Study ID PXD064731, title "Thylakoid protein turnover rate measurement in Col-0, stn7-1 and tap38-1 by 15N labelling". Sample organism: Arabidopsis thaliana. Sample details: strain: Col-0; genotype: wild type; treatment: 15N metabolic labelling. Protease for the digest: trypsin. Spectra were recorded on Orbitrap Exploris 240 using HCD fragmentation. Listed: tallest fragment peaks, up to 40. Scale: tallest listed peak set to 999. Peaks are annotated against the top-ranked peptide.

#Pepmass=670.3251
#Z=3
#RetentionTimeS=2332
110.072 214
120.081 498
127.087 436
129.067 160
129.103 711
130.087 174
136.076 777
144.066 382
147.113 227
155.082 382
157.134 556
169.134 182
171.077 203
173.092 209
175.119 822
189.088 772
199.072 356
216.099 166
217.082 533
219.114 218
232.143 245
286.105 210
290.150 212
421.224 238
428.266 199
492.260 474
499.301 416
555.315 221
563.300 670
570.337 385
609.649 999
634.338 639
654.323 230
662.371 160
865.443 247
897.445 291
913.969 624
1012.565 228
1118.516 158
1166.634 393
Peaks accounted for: 175.119 -> y1 | 421.224 -> y3 | 492.260 -> y4 | 563.300 -> y5 | 634.338 -> y6 | 217.082 -> b2 | 1118.516 -> b10 | 499.301 -> y5-CH4SO | 570.337 -> y6-CH4SO | 199.072 -> b2-H2O | 286.105 -> b3-H2O | 189.088 -> a2
First choice: DTSTEVKELDEQAAAVM[Oxidation]R
How sure: strong, 90%
Calculated monoisotopic mass: 2007.9419 Da
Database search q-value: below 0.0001